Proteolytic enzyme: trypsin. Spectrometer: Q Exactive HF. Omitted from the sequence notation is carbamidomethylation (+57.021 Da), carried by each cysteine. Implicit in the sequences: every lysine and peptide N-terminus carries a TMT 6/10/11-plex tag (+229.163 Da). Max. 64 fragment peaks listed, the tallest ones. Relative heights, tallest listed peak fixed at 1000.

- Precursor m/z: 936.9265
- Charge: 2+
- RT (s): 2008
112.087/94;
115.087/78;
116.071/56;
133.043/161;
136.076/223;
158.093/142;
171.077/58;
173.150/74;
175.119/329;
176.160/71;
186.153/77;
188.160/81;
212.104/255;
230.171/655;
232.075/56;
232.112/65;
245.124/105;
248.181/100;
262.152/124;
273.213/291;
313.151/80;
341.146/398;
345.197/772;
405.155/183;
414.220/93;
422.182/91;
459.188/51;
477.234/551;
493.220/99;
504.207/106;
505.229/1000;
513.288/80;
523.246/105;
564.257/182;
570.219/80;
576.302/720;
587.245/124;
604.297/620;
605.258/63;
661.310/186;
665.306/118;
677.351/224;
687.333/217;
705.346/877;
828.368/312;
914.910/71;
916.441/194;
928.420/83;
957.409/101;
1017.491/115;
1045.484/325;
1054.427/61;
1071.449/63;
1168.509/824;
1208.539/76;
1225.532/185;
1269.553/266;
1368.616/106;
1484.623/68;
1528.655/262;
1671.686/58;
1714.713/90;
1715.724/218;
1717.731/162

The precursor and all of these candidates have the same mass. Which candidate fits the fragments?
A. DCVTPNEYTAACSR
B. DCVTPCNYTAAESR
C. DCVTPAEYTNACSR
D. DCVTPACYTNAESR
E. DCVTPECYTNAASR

Choose A, DCVTPNEYTAACSR. Matched b and y ions per candidate: 20 for A, 11 for B, 13 for C, 11 for D and 11 for E.

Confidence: 99%
Fragment ions: 505.229 (b(2)), 705.346 (b(4)), 1168.509 (y(10)), 345.197 (b(1)), 576.302 (a(3)), 230.171 (whole tag), 604.297 (b(3)), 477.234 (a(2)), 341.146 (int PNE), 175.119 (y(1)), 1045.484 (b(7)), 828.368 (y(7)), 1269.553 (y(11)), 1528.655 (y(13)), 212.104 (int PN), 677.351 (a(4)), 136.076 (imm Y), 687.333 (b(4)-H2O), 916.441 (b(6)), 405.155 (y(3)-NH3), 564.257 (y(5)), 133.043 (imm C(cam)), 158.093 (y(1)-NH3), 262.152 (y(2)), 665.306 (y(6)), 1017.491 (a(7)), 1368.616 (y(12)), 504.207 (int PNEY), 245.124 (y(2)-NH3), 957.409 (y(8)), 493.220 (y(4)), 112.087 (imm R-NH3), 422.182 (y(3)), 928.420 (p-NH3++), 313.151 (int TPN), 1208.539 (b(8)), 605.258 (int PNEYT), 1071.449 (y(9)), 1054.427 (y(9)-NH3), 232.075 (int AC)